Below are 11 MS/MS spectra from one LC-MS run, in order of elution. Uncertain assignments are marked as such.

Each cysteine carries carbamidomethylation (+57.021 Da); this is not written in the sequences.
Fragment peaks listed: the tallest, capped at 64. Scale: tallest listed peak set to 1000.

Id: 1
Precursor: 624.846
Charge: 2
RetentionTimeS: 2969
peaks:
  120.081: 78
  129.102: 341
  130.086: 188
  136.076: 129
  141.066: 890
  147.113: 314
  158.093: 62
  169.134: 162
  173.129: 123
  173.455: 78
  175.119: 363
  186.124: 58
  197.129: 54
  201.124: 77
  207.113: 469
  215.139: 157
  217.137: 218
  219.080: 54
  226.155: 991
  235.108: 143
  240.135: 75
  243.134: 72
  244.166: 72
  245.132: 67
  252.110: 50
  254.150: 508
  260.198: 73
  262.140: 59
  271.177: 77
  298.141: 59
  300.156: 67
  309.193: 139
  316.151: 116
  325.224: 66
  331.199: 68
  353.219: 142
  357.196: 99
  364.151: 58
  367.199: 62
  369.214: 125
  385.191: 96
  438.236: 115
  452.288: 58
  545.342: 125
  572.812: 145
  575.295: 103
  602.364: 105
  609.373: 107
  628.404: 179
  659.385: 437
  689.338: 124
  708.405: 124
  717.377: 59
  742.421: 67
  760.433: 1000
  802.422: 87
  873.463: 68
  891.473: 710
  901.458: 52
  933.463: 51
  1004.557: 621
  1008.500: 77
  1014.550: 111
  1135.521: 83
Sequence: SFEEKPTVAIK (90%)
Chemical formula: C57H93N13O18
Calculated monoisotopic mass: 1247.6762 Da
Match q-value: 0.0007
Fragment ions: 120.081: imm(F) | 129.102: y_1-H2O | 130.086: y_1-NH3 | 147.113: y_1 | 207.113: a_2 | 235.108: b_2 | 260.198: y_2 | 364.151: b_3 | 572.812: y_10-NH3++ | 628.404: y_6
Apparently also in the isolation window: ISDMLNHAGYK, 2+, precursor 624.80. Ions: 201.124: b_2 | 316.151: b_3 | 367.199: y_3 | 438.236: y_4 | 575.295: y_5 | 689.338: y_6 | 802.422: y_7 | 933.463: y_8 | 1135.521: y_10

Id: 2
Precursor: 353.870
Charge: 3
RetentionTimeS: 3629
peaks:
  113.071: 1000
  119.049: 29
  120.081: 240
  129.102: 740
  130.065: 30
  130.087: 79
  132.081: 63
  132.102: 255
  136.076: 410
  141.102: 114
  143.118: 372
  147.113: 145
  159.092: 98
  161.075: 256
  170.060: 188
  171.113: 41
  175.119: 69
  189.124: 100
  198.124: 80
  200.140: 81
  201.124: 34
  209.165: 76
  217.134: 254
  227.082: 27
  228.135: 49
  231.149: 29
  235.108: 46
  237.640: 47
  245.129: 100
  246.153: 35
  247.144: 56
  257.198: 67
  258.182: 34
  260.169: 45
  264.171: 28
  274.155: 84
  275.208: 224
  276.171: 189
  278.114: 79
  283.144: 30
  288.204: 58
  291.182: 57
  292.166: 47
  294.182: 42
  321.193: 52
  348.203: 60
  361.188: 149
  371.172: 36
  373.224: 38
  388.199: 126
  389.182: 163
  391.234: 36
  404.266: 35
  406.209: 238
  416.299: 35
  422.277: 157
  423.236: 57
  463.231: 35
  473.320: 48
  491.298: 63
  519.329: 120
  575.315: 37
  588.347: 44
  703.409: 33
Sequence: KKPMTVAER (50%)
Fragment ions: 129.102: b_2++ | 175.119: y_1 | 237.640: y_4++ | 257.198: b_2 | 575.315: y_5

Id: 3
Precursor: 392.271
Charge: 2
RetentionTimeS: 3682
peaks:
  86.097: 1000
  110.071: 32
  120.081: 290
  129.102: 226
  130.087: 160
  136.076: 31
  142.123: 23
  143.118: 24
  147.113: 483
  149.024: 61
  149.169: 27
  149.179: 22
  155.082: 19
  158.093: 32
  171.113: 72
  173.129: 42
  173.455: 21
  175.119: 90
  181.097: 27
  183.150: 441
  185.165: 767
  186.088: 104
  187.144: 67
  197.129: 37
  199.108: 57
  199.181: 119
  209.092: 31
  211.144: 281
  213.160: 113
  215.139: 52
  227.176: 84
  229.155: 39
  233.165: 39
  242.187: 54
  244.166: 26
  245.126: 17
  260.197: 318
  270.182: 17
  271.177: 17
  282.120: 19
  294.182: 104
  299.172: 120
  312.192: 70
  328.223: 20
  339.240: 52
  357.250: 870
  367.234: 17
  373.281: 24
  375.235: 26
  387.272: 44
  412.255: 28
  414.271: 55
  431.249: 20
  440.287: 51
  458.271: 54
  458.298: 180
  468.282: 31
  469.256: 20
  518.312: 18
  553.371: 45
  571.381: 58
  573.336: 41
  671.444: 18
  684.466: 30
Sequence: VIITPLK (99%)
Chemical formula: C38H70N8O9
Calculated monoisotopic mass: 782.5266 Da
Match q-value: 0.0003
Fragment ions: 86.097: imm(L/I) | 129.102: y_1-H2O | 130.087: y_1-NH3 | 147.113: y_1 | 181.097: TP-H2O internal | 183.150: PL-CO internal | 185.165: a_2 | 187.144: IT-CO internal | 197.129: IT-H2O internal | 199.108: TP internal | 199.181: II-CO internal | 211.144: PL internal | 213.160: b_2 | 215.139: IT internal | 227.176: II internal | 242.187: y_2-H2O | 260.197: y_2 | 294.182: ITP-H2O internal | 312.192: ITP internal | 328.223: IIT internal | 339.240: y_3-H2O | 357.250: y_3 | 440.287: y_4-H2O | 458.298: y_4 | 553.371: y_5-H2O | 571.381: y_5 | 684.466: y_6
Apparently also in the isolation window: IGQILIK, 2+, precursor 392.77. Ions: 171.113: b_2 | 299.172: b_3 | 373.281: y_3 | 412.255: b_4 | 671.444: y_6

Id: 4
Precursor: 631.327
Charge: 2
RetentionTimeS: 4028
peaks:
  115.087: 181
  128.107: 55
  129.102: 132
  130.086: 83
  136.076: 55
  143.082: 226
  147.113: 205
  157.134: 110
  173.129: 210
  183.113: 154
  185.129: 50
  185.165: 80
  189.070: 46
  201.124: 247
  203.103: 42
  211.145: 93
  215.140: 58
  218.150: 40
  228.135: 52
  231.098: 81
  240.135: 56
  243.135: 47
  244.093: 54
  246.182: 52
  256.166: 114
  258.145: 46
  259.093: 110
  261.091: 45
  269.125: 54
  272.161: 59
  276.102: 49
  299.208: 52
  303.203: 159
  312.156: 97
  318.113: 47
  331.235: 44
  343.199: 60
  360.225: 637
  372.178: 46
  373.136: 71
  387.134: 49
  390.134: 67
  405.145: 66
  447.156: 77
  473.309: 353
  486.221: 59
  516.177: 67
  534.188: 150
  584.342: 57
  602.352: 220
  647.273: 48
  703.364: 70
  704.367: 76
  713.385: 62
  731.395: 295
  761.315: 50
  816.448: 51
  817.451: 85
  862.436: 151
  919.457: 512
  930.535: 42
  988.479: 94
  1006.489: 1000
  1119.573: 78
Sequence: AAISGMEEIGGVK (99%)
Chemical formula: C53H92N14O19S
Calculated monoisotopic mass: 1260.6384 Da
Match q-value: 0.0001
Fragment ions: 115.087: a_2 | 129.102: y_1-H2O | 130.086: y_1-NH3 | 143.082: b_2 | 147.113: y_1 | 157.134: AI-CO internal | 173.129: IS-CO internal | 183.113: IS-H2O internal | 185.129: AI internal | 189.070: GM internal | 201.124: IS internal | 215.140: EI-CO internal | 228.135: IGG internal | 231.098: EE-CO internal | 240.135: ISG-H2O internal | 243.135: EI internal | 246.182: y_2 | 256.166: b_3 | 258.145: ISG internal | 259.093: EE internal | 261.091: ME internal | 272.161: AIS internal | 276.102: SGM internal | 303.203: y_3 | 318.113: GME internal | 343.199: b_4 | 360.225: y_4 | 372.178: EEI internal | 390.134: MEE internal | 405.145: SGME internal | 447.156: GMEE internal | 473.309: y_5 | 584.342: y_6-H2O | 602.352: y_6 | 713.385: y_7-H2O | 731.395: y_7 | 862.436: y_8 | 919.457: y_9 | 988.479: y_10-H2O | 1006.489: y_10 | 1119.573: y_11

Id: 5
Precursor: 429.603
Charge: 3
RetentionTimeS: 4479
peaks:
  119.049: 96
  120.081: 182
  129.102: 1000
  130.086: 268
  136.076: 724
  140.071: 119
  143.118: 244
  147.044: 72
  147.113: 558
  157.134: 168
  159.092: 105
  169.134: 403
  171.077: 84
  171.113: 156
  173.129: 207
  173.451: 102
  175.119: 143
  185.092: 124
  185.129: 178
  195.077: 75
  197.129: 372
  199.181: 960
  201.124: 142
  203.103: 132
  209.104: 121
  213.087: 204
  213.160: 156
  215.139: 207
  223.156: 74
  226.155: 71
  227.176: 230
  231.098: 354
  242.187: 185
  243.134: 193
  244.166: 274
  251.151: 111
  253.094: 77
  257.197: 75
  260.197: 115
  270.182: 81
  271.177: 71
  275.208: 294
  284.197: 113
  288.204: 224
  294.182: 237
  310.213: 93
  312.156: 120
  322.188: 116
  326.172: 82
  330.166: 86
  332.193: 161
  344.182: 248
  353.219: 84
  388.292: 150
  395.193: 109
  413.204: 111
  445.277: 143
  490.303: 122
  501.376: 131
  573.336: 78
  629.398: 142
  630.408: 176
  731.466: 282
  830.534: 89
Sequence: LIETVTEIIKK (99%)
Chemical formula: C59H107N13O18
Calculated monoisotopic mass: 1285.7857 Da
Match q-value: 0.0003
Fragment ions: 129.102: y_1-H2O | 130.086: y_1-NH3 | 147.113: y_1 | 199.181: a_2 | 227.176: b_2 | 257.197: y_2-H2O | 275.208: y_2 | 312.156: ETV-H2O internal | 326.172: IET-H2O internal | 330.166: ETV internal | 344.182: IET internal | 388.292: y_3 | 501.376: y_4 | 731.466: y_6 | 830.534: y_7

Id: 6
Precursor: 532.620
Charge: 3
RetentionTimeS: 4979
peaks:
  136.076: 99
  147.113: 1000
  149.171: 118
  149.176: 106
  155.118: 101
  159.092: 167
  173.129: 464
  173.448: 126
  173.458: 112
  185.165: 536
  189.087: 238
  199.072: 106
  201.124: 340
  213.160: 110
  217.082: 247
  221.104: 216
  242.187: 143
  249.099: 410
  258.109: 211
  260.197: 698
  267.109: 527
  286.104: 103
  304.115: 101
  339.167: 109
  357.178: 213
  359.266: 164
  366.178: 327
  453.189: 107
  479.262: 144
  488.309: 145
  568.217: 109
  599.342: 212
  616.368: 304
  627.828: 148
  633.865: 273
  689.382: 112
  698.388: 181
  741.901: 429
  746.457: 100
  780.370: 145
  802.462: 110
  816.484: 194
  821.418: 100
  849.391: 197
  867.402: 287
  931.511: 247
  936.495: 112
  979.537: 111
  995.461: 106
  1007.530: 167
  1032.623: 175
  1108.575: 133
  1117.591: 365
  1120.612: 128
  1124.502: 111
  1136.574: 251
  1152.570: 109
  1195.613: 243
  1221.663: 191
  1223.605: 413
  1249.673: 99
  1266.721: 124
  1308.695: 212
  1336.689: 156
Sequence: IVEHWDSIQEVIK (99%)
Chemical formula: C73H114N18O22
Calculated monoisotopic mass: 1594.8355 Da
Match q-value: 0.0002
Fragment ions: 147.113: y_1 | 159.092: imm(W) | 185.165: a_2 | 213.160: b_2 | 242.187: y_2-H2O | 260.197: y_2 | 339.167: QEV-H2O internal | 357.178: QEV internal | 359.266: y_3 | 366.178: VEH internal | 453.189: EHW internal | 479.262: b_4 | 488.309: y_4 | 568.217: EHWD internal | 599.342: y_5-NH3 | 616.368: y_5 | 627.828: y_10++ | 780.370: b_6 | 816.484: y_7 | 849.391: b_7-H2O | 867.402: b_7 | 931.511: y_8 | 1117.591: y_9

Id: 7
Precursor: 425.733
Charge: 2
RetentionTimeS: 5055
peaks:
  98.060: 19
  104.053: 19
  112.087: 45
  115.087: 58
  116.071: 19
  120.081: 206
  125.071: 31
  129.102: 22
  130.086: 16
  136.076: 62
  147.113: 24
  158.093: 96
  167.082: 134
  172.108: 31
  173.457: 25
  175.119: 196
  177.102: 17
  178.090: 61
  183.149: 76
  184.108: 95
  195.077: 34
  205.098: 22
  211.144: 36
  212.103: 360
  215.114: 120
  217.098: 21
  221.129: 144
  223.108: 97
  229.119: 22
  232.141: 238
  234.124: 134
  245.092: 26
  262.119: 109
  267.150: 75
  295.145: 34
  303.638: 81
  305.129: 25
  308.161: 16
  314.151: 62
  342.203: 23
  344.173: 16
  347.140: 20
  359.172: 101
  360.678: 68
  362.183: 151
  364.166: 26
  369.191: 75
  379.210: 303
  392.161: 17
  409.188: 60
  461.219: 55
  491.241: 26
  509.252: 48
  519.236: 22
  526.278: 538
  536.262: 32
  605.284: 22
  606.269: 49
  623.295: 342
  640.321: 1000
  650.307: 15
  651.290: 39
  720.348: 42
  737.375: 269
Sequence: LPNFFGR (99%)
Chemical formula: C41H59N11O9
Calculated monoisotopic mass: 849.4497 Da
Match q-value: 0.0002
Fragment ions: 112.087: imm(R-NH3) | 120.081: imm(F) | 158.093: y_1-NH3 | 175.119: y_1 | 177.102: FG-CO internal | 183.149: a_2 | 184.108: PN-CO internal | 205.098: FG internal | 211.144: b_2 | 212.103: PN internal | 215.114: y_2-NH3 | 232.141: y_2 | 234.124: NF-CO internal | 262.119: NF internal | 267.150: FF-CO internal | 295.145: FF internal | 308.161: b_3-NH3 | 359.172: PNF internal | 360.678: y_6-NH3++ | 362.183: y_3-NH3 | 369.191: y_6++ | 379.210: y_3 | 409.188: NFF internal | 509.252: y_4-NH3 | 526.278: y_4 | 623.295: y_5-NH3 | 640.321: y_5 | 720.348: y_6-NH3 | 737.375: y_6

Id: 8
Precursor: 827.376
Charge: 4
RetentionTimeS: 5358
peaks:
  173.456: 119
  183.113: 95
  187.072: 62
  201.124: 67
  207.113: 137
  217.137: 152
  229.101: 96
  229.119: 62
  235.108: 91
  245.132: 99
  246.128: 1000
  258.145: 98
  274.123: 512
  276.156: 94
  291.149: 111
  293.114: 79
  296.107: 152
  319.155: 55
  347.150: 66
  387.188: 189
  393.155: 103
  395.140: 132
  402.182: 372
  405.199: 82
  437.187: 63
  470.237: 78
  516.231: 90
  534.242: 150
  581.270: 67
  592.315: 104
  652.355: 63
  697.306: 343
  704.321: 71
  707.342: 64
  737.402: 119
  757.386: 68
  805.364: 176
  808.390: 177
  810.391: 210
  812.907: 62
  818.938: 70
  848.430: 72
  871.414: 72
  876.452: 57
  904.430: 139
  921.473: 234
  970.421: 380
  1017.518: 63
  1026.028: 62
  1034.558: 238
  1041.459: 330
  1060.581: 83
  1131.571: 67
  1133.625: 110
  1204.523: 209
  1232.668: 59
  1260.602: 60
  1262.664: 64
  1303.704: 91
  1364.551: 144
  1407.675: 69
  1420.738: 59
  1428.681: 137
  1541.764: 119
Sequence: CLQPDTRPGIKFDDEGICYACLYEEEK (90%)
Chemical formula: C142H216N36O49S3
Calculated monoisotopic mass: 3305.4679 Da
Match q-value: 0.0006
Fragment ions: 187.072: EG internal | 207.113: YA-CO internal | 235.108: YA internal | 246.128: a_2 | 258.145: y_2-H2O | 274.123: b_2 | 276.156: y_2 | 293.114: YE internal | 387.188: y_3-H2O | 395.140: CYA internal | 402.182: b_3 | 405.199: y_3 | 437.187: ICY internal | 470.237: PDTR internal | 516.231: y_4-H2O | 534.242: y_4 | 697.306: y_5 | 810.391: y_6 | 871.414: b_7 | 970.421: y_7 | 1041.459: y_8 | 1204.523: y_9 | 1364.551: y_10
Apparently also in the isolation window: MIFENLVTHYNDR, 2+, precursor 826.40. Ions: 245.132: b_2 | 805.364: y_6 | 904.430: y_7 | 1017.518: y_8 | 1260.602: y_10 | 1407.675: y_11

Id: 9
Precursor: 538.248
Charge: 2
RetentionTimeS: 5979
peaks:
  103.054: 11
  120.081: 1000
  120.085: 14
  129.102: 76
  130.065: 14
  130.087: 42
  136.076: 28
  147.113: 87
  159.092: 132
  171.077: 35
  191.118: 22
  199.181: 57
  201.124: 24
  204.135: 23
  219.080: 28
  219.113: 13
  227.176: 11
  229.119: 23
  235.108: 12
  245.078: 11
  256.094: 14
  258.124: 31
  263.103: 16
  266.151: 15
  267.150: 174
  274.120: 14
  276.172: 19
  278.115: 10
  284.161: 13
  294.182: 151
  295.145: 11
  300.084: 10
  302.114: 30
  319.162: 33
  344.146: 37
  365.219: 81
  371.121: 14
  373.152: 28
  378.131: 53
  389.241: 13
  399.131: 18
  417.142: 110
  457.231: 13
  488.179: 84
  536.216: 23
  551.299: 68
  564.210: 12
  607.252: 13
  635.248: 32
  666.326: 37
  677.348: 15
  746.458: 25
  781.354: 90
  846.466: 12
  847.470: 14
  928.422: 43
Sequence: FFDDWAFK (99%)
Chemical formula: C55H66N10O13
Calculated monoisotopic mass: 1074.4811 Da
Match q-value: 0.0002
Fragment ions: 120.081: imm(F) | 129.102: y_1-H2O | 130.087: y_1-NH3 | 147.113: y_1 | 159.092: imm(W) | 191.118: AF-CO internal | 219.113: AF internal | 235.108: FD-CO internal | 258.124: WA internal | 263.103: FD internal | 267.150: a_2 | 274.120: DW-CO internal | 276.172: y_2-H2O | 294.182: y_2 | 295.145: b_2 | 302.114: DW internal | 365.219: y_3 | 373.152: DWA internal | 378.131: FDD internal | 417.142: DDW internal | 488.179: DDWA internal | 551.299: y_4 | 564.210: FDDW internal | 666.326: y_5 | 781.354: y_6 | 928.422: y_7

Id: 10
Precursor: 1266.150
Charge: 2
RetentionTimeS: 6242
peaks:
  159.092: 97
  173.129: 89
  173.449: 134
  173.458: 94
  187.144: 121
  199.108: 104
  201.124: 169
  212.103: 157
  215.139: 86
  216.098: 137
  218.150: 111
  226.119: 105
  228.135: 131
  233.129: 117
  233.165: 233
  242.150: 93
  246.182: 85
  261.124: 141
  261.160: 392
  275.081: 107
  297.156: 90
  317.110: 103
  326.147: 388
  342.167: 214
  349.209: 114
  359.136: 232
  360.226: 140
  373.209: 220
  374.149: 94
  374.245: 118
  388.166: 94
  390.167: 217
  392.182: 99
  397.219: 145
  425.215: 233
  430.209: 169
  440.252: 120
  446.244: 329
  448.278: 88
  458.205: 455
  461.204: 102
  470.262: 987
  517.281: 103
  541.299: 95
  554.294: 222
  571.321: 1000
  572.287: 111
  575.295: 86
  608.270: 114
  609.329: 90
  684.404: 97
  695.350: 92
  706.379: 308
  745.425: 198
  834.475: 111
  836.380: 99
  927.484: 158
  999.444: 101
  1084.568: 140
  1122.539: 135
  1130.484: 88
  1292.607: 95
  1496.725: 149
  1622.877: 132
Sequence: FLLNCVWTKEEALENIPNNVK (90%)
Chemical formula: C114H179N29O34S
Calculated monoisotopic mass: 2530.2890 Da
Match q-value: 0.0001
Fragment ions: 159.092: imm(W) | 233.165: a_2 | 246.182: y_2 | 261.160: b_2 | 326.147: PNN internal | 360.226: y_3 | 374.149: NCV internal | 374.245: b_3 | 388.166: LNC internal | 425.215: PNNV internal | 470.262: LENI internal | 554.294: y_5-NH3 | 571.321: y_5 | 684.404: y_6 | 927.484: y_8

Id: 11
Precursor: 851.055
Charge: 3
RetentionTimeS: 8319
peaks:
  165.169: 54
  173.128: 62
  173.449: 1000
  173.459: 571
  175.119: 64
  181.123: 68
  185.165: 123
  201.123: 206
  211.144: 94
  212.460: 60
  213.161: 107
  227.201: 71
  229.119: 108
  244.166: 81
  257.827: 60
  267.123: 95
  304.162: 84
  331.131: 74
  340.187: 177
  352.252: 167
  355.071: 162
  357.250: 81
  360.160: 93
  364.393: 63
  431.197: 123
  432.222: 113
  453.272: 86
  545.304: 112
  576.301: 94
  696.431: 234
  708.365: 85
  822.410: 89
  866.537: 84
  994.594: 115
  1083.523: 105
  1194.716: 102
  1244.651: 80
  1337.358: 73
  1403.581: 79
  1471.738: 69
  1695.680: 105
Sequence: DIMALAAGLYECCNFNYLQER (99%)
Chemical formula: C110H167N29O35S3
Calculated monoisotopic mass: 2550.1342 Da
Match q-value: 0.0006
Fragment ions: 175.119: y_1 | 201.123: a_2 | 229.119: b_2 | 304.162: y_2 | 360.160: b_3 | 431.197: b_4 | 432.222: y_3 | 545.304: y_4 | 708.365: y_5 | 822.410: y_6 | 1083.523: y_8 | 1403.581: y_10 | 1695.680: y_12

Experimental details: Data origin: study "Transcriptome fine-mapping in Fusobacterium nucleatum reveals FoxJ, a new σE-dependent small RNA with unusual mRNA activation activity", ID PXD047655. The sample comes from Fusobacterium nucleatum subsp. nucleatum ATCC 23726. Recorded for this sample: strain: ATCC 23726; material: cells; genome: NZ_CP028109.1. The enzyme used for digestion was trypsin. Instrument and fragmentation method: Orbitrap Fusion, HCD.